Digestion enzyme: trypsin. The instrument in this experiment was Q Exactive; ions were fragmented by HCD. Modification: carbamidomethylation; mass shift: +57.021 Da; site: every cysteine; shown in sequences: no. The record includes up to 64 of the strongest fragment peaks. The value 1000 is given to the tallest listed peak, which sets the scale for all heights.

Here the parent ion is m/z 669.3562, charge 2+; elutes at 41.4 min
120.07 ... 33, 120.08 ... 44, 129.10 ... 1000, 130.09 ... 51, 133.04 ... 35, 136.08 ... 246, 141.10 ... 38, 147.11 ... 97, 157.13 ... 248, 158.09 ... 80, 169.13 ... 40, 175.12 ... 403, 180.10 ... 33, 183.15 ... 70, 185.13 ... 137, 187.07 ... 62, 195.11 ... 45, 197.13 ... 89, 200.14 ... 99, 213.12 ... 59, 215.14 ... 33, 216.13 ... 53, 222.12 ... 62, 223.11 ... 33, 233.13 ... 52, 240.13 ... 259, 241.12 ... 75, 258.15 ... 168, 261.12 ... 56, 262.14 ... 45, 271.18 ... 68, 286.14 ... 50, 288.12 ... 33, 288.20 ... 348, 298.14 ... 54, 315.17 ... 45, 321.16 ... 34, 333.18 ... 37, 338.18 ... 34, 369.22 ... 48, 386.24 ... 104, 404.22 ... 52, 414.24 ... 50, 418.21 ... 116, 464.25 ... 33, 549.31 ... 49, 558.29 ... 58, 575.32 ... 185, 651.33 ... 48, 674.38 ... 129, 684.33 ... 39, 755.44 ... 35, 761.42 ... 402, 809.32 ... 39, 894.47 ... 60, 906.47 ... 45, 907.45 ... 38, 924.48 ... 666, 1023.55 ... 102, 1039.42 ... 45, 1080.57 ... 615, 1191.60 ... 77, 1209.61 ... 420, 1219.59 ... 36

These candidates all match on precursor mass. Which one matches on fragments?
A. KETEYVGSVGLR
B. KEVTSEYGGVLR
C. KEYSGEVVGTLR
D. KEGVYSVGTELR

Result: D, KEGVYSVGTELR.

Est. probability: 99%
Ion assignments:
- 136.08: imm. Y
- 158.09: y1-NH3
- 175.12: y1
- 187.07: int(EG)
- 240.13: b2-H2O
- 241.12: b2-NH3
- 258.15: b2
- 271.18: y2-NH3
- 286.14: int(EGV)
- 288.12: int(GTE)
- 288.20: y2
- 298.14: b3-NH3
- 315.17: b3
- 386.24: a4
- 414.24: b4
- 558.29: y5-NH3
- 575.32: y5
- 674.38: y6
- 761.42: y7
- 906.47: y8-H2O
- 907.45: y8-NH3
- 924.48: y8
- 1023.55: y9
- 1080.57: y10
- 1191.60: y11-H2O
- 1209.61: y11